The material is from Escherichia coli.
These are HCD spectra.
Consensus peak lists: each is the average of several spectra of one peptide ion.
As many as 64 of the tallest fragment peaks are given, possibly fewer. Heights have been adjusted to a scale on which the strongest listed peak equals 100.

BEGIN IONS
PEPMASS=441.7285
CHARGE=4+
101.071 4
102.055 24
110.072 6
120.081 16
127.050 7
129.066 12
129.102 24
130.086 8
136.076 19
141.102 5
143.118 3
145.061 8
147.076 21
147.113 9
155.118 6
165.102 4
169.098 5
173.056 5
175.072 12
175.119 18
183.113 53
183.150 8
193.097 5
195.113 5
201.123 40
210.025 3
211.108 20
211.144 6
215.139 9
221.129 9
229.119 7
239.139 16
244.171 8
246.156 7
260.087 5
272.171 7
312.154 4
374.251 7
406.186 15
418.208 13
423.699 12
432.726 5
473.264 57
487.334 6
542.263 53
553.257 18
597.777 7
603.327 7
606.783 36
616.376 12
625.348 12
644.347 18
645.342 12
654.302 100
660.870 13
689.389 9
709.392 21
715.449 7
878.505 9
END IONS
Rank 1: SSGDPADQKYVELKAR
Match confidence: almost certain, 99%
Theoretical neutral mass: 1762.8850 Da
Fragment matches: 175.12 (y1); 246.16 (y2); 374.25 (y3); 487.33 (y4); 244.17 (y4^2+); 616.38 (y5); 715.45 (y6); 878.51 (y7); 625.35 (y10^2+); 660.87 (y11^2+); 709.39 (y12^2+); 473.26 (y12^3+); 175.07 (b2); 147.08 (a2); 260.09 (int. SGD); 101.07 (imm Q); 102.06 (imm E); 136.08 (imm Y)